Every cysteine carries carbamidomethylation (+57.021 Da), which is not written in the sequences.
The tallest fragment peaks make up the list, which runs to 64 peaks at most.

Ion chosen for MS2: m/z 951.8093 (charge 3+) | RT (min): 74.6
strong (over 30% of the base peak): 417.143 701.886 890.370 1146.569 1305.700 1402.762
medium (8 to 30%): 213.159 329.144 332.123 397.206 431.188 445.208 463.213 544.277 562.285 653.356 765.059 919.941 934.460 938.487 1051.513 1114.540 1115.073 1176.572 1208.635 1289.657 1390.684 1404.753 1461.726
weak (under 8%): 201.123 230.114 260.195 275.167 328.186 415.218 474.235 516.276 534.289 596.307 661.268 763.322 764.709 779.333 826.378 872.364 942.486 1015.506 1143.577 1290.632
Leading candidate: IVDSFPGM[Oxidation]DPFTQPPPSAHTEAAAILK (90%)
Modified residues: oxidation on M8
Calculated monoisotopic mass: 2852.4055 Da
Intensity explained: 55%
Bonds covered: 8 of 26
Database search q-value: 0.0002
Order not shown by the fragments: I1-V2, P6-D9, P10-Q13, P15-I25, L26-K27
Identified fragments:
- y2, 260.20
- y13, 1305.70
- y13++, 653.36
- y14, 1402.76
- y14++, 701.89
- y18++, 938.49
- y22++, 1146.57
- b2, 213.16
- b3, 328.19
- b4, 415.22
- b5, 562.29
- b4-H2O, 397.21
- b5-H2O, 544.28
- a5, 534.29
- int(TQ), 230.11
- int(PGM[Oxidation]D), 417.14
- int(PFTQ), 474.24

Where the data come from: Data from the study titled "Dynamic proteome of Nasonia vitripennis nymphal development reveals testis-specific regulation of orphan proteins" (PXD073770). Sample source (organism): Nasonia vitripennis. Proteolysis: trypsin. Acquisition instrument: Q Exactive HF.